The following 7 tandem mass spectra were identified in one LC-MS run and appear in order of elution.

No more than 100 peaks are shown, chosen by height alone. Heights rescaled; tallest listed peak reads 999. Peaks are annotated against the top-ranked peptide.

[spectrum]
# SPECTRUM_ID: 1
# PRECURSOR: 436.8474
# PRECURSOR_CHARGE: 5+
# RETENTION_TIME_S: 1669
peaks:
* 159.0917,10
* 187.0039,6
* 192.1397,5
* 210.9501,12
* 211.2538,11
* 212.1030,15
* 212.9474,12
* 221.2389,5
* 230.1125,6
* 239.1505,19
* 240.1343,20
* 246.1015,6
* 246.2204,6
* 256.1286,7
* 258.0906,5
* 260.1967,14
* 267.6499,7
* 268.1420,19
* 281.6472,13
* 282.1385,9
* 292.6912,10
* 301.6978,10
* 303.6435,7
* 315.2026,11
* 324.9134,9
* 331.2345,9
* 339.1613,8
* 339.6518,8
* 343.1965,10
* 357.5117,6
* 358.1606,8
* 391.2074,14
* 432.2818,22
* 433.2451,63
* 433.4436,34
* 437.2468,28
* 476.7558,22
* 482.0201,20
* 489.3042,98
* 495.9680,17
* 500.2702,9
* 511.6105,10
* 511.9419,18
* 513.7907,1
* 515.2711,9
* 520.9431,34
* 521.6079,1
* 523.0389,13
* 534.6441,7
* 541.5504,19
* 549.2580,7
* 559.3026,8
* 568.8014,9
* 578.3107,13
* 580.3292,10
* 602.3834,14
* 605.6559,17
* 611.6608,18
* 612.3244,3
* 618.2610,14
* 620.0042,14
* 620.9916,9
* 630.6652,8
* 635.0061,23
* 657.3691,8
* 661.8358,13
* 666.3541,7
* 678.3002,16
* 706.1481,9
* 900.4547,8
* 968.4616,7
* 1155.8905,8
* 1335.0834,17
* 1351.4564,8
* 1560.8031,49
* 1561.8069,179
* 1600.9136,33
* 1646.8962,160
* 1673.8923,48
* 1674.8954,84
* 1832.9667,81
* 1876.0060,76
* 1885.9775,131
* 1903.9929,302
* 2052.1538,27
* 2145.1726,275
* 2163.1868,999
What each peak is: imm. W at 159.0917; int. GTA-H2O at 212.1030; int. GTA at 230.1125; b2-H2O at 239.1505; b2-NH3 at 240.1343; y2 at 260.1967; b4-H2O 2+ at 281.6472; b4-NH3 2+ at 282.1385; y6-H2O 2+ at 292.6912; y6 2+ at 301.6978; y3 at 331.2345; b5-H2O 2+ at 339.1613; b5-NH3 2+ at 339.6518; int. LGTA at 343.1965; y4 at 432.2818; parent-H2O 5+ at 433.2451; parent-NH3 5+ at 433.4436; y5 at 489.3042; y13 3+ at 495.9680; b8-NH3 2+ at 549.2580; y6 at 602.3834; b5-NH3 at 678.3002; b12-H2O at 1560.8031; b12-NH3 at 1561.8069; y14 at 1600.9136; b13-H2O at 1673.8923; b13-NH3 at 1674.8954; b15-NH3 at 1832.9667; b16-NH3 at 1903.9929; y17 at 2052.1538
Putative peptide: QKWHDKQYKKAHLGTALK (90%)

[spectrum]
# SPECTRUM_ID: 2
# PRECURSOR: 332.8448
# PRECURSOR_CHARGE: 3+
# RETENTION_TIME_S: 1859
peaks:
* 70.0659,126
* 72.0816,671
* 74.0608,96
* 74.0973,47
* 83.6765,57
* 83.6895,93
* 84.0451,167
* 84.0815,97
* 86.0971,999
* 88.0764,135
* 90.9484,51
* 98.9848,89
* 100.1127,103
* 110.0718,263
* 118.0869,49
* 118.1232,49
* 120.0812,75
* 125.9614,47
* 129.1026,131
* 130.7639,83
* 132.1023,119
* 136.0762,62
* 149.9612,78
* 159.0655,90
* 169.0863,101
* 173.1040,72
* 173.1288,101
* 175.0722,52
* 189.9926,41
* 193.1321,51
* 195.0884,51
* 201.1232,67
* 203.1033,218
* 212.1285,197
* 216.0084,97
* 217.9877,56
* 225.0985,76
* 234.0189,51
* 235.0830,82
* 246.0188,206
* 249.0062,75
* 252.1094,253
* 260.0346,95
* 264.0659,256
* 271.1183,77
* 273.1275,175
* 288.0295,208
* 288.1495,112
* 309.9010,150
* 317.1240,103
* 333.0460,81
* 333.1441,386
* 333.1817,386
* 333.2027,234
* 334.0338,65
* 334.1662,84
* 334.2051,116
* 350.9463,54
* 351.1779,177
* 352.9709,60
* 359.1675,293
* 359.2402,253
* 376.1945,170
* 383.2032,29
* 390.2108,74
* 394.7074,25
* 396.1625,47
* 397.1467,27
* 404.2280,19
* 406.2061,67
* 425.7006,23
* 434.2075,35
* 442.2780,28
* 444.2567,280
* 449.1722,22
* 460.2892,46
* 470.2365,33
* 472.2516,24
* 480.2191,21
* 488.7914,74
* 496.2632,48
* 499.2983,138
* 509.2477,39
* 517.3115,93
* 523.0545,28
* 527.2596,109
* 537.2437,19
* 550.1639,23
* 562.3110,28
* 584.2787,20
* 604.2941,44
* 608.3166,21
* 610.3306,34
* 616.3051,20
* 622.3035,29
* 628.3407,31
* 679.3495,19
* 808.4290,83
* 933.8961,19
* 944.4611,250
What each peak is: imm. V at 72.0816; imm. T at 74.0608; imm. E-H2O at 84.0451; imm. L/I at 86.0971; imm. H at 110.0718; y1 at 132.1023; b2-NH3 at 235.0830; b2 at 252.1094; b3 at 351.1779; y3 at 359.2402; y4-H2O at 442.2780; y4 at 460.2892; b4 at 480.2191; y5-H2O at 499.2983; a5 at 509.2477; y5 at 517.3115; b5 at 537.2437; y6-H2O at 628.3407
Putative peptide: NHVEGTARL (99%)

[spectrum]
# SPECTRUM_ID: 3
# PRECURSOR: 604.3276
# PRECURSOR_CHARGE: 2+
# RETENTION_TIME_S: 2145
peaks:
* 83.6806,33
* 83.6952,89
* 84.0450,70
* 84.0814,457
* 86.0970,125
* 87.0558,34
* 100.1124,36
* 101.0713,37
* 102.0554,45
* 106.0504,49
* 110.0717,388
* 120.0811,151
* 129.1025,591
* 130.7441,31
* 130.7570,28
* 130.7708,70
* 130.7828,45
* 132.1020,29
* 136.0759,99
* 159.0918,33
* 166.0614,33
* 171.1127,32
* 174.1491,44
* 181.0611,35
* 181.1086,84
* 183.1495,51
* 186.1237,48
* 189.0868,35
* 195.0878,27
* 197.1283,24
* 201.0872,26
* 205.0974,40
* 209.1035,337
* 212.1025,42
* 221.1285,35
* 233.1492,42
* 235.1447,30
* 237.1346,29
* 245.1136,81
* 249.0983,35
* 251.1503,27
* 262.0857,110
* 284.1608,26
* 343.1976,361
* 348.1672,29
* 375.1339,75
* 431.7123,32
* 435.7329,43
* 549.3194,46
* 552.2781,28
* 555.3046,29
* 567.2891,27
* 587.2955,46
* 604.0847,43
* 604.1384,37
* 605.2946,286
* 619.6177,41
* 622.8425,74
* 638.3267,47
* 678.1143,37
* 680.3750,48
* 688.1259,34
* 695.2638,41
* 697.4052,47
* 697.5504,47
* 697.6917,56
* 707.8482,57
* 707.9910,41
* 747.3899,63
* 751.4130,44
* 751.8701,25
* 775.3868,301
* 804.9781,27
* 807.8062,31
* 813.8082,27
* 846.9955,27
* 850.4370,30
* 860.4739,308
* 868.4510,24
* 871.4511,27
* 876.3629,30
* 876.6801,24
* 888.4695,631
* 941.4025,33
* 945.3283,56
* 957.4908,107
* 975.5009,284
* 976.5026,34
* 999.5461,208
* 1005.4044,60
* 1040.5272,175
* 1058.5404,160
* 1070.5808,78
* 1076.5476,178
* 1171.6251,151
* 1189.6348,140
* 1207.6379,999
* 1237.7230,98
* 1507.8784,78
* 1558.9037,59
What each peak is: imm. E-H2O at 84.0450; imm. K-NH3 at 84.0814; imm. L/I at 86.0970; imm. E at 102.0554; imm. H at 110.0717; y1 at 132.1020; a2 at 181.1086; b2 at 209.1035; y2 at 233.1492; b8-H2O 2+ at 435.7329; b6 at 638.3267; a7 at 747.3899; b7 at 775.3868; a8 at 860.4739; y8 at 871.4511; b8 at 888.4695; b9-H2O at 957.4908; b9 at 975.5009; b9 13C at 976.5026; y9 at 999.5461; b10-H2O at 1058.5404; y10 at 1070.5808; b10 at 1076.5476; parent at 1207.6379
Putative peptide: HAKATEHLSTL (99%)

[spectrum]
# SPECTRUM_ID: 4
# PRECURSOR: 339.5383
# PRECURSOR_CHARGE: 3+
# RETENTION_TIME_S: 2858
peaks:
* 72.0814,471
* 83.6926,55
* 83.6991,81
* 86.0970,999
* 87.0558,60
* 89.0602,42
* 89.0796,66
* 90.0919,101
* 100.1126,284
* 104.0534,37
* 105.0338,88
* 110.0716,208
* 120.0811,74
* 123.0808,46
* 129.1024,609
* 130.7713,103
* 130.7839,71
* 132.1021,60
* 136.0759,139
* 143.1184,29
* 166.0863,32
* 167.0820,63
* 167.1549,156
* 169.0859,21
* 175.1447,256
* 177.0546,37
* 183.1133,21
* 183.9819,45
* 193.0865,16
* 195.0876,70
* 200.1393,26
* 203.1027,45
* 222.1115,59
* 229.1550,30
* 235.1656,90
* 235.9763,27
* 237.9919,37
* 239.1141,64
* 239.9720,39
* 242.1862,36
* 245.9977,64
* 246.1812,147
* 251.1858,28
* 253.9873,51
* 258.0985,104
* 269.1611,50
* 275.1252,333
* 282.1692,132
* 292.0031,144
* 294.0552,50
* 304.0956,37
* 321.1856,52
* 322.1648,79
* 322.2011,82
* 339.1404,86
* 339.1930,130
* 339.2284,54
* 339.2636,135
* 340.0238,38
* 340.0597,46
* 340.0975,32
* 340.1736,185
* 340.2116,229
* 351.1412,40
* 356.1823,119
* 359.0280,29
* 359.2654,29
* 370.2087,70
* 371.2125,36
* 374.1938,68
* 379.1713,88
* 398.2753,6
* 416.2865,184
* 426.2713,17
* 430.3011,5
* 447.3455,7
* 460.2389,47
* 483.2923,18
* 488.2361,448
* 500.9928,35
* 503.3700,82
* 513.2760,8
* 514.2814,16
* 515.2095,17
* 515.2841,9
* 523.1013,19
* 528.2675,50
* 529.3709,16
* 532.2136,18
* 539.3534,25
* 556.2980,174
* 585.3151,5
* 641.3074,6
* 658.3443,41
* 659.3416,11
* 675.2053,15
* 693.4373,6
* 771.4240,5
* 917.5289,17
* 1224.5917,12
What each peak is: imm. V at 72.0814; imm. L/I at 86.0970; imm. N at 87.0558; imm. H at 110.0716; y2-NH3 at 229.1550; y2 at 246.1812; b2 at 275.1252; b3-H2O at 356.1823; y3 at 359.2654; b3 at 374.1938; y4-H2O at 398.2753; y4 at 416.2865; a4 at 460.2389; b4 at 488.2361; y5 at 529.3709; b6 at 658.3443; b6 13C at 659.3416; b7 at 771.4240
Putative peptide: HHVNIGLKV (99%)

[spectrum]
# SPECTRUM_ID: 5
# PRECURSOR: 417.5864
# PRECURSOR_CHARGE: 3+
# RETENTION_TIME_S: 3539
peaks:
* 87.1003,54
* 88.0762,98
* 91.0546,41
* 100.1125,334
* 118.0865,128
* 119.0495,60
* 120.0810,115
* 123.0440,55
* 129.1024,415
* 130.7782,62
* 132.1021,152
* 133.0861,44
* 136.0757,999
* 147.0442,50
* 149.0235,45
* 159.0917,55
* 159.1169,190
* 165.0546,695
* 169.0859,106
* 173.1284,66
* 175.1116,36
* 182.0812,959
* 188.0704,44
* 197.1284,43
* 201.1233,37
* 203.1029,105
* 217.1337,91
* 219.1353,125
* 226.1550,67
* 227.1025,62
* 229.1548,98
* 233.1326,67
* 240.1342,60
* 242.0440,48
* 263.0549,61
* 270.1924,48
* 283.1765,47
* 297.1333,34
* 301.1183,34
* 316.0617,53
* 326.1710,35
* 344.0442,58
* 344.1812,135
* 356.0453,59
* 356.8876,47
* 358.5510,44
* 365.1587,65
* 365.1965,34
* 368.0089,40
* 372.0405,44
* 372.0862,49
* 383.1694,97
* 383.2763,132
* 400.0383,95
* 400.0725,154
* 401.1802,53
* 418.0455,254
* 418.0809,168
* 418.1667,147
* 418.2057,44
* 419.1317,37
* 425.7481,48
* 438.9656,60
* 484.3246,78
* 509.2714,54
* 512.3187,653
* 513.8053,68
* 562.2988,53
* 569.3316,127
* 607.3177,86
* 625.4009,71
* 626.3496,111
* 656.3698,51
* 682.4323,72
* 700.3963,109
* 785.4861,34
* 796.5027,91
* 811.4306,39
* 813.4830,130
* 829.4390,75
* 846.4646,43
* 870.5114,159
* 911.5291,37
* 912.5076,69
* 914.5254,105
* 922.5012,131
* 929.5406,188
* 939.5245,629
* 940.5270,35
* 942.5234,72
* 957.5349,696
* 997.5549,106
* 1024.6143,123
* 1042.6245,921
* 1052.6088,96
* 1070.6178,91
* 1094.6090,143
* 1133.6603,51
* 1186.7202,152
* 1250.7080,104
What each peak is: y1 at 118.0865; b2 at 270.1924; y3-H2O at 326.1710; y3 at 344.1812; b3 at 383.2763; a4 at 484.3246; b4 at 512.3187; y5 at 569.3316; b5 at 625.4009; y6 at 626.3496; b6 at 682.4323; b10 at 1133.6603
Putative peptide: RLLELGPKPEV (90%)

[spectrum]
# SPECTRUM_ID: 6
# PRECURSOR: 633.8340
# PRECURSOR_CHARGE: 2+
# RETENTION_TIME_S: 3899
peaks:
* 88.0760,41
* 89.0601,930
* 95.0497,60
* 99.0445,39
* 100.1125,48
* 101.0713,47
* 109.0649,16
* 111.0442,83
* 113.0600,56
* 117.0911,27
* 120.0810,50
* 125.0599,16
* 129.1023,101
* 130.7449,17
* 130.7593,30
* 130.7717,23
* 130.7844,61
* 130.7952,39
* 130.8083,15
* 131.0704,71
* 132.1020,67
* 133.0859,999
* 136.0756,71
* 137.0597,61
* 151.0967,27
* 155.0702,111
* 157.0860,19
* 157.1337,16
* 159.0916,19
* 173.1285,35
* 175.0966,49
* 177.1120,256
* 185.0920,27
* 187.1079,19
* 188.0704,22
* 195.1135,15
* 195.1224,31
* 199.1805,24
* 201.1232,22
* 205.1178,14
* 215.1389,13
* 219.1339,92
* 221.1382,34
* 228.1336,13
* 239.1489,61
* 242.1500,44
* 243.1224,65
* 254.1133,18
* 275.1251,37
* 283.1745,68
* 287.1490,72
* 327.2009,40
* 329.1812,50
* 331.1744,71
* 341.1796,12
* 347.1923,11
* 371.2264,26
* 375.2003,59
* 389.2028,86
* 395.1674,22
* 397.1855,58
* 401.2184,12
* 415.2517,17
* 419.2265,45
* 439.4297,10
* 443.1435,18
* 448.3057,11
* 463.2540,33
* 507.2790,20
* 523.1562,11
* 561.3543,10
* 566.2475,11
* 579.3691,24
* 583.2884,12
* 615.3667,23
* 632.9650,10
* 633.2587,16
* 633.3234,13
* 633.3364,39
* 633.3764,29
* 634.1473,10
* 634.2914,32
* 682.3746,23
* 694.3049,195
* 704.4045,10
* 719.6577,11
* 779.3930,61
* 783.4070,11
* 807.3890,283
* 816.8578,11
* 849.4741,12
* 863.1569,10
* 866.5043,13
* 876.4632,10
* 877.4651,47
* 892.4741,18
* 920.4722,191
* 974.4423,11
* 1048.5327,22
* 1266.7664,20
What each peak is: imm. Q at 101.0713; y1 at 132.1020; imm. Y at 136.0756; y2-H2O at 201.1232; y2 at 219.1339; b2 at 275.1251; y3-H2O at 329.1812; y3 at 347.1923; b4 at 566.2475; b5 at 694.3049; a6 at 779.3930; b6 at 807.3890; a7 at 892.4741; b7 at 920.4722; b8 at 1048.5327
Putative peptide: HHYQQLLQSL (99%)

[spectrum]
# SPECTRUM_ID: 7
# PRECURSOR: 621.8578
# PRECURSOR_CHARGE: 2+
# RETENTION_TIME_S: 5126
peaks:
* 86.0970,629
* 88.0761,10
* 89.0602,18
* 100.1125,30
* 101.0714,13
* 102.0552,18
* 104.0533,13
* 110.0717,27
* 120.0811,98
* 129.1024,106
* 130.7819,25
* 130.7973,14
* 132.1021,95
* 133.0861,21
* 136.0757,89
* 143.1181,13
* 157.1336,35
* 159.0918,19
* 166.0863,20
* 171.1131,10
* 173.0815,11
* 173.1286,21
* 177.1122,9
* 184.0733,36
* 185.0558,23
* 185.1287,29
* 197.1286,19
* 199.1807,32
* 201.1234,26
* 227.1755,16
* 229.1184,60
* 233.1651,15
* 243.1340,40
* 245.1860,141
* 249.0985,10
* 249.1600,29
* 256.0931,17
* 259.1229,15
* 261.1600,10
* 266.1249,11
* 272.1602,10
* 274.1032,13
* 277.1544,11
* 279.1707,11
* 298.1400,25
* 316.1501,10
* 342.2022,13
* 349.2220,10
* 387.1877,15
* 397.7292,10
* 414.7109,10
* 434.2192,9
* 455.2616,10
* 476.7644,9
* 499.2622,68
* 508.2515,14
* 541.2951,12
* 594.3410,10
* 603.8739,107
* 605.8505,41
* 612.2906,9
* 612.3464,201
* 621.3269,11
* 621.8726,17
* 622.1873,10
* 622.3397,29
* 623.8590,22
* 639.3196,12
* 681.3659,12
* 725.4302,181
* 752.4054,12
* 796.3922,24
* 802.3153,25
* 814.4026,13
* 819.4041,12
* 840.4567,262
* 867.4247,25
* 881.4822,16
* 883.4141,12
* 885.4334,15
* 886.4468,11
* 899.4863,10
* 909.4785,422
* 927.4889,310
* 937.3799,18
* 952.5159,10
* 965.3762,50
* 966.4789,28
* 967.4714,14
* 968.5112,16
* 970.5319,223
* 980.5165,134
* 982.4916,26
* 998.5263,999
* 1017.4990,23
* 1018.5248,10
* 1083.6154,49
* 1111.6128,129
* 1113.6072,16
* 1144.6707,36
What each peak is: imm. L/I at 86.0970; y1 at 132.1021; int. AL-CO at 157.1336; int. AL at 185.1287; int. ID-CO at 201.1234; y2-H2O at 227.1755; int. ID at 229.1184; y2 at 245.1860; int. DSA-H2O at 256.0931; int. SAL at 272.1602; int. DSA at 274.1032; int. LDS-H2O at 298.1400; int. LDS at 316.1501; int. IDI at 342.2022; int. LDSA at 387.1877; b4 at 499.2622; b5-H2O at 594.3410; b5 at 612.3464; b6 at 725.4302; b7 at 840.4567; b8-H2O at 909.4785; b8 at 927.4889; a9 at 970.5319; b9-H2O at 980.5165; b9 at 998.5263; a10 at 1083.6154; b10 at 1111.6128
Putative peptide: NRIDILDSALL (99%)

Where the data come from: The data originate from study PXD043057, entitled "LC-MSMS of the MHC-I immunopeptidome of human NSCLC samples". Species: Homo sapiens. Sample details: material: lung tumor tissue; clinical group: non-small cell lung carcinoma; extract: MHC class I immunoprecipitation (W6/32), eluted peptides. There was no protease digestion in this experiment. Data were collected on orbitrap.